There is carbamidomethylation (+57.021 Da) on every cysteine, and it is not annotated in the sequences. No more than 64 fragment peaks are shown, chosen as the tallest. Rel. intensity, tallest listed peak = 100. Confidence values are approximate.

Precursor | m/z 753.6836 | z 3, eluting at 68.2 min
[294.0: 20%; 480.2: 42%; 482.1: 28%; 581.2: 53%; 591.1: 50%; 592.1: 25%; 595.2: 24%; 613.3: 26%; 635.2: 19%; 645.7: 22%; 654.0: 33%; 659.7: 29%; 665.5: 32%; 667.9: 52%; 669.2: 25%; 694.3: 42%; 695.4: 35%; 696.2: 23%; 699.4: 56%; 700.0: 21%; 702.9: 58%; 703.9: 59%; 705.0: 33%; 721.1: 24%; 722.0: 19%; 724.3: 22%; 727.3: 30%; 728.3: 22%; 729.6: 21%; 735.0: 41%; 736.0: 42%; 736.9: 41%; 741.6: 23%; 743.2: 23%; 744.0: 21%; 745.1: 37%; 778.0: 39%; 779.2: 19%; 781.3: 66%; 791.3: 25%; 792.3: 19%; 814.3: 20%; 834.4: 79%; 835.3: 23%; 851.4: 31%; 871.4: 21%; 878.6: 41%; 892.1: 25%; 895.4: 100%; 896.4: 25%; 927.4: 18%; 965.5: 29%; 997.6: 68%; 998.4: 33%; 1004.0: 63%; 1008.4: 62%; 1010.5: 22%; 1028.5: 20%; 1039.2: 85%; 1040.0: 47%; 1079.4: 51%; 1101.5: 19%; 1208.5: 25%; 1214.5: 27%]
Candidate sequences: {"YTPSGQSGAAASESLFISNHAY as its M+1 isotope": "uncertain, 40%", "YTPSGQ[Deamidated]SGAAASESLFISNHAY": "uncertain, 40%"}
Deamidation and a 13C precursor both add about 1 Da.
Precursor neutral mass: 2258.029 Da (M+1 peak)
Interpreted peaks (best match): {"834.4": "b17^2", "997.6": "y20^2", "703.9": "y6 or b15^2", "591.1": "y5", "778.0": "b8 or b16^2", "592.1": "y5+i", "892.1": "a10", "721.1": "b7", "595.2": "b13-H2O^2"}

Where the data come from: enzyme=trypsin. Fragmentation | CID. Low-resolution MS/MS; allow 0.5 m/z on fragment masses.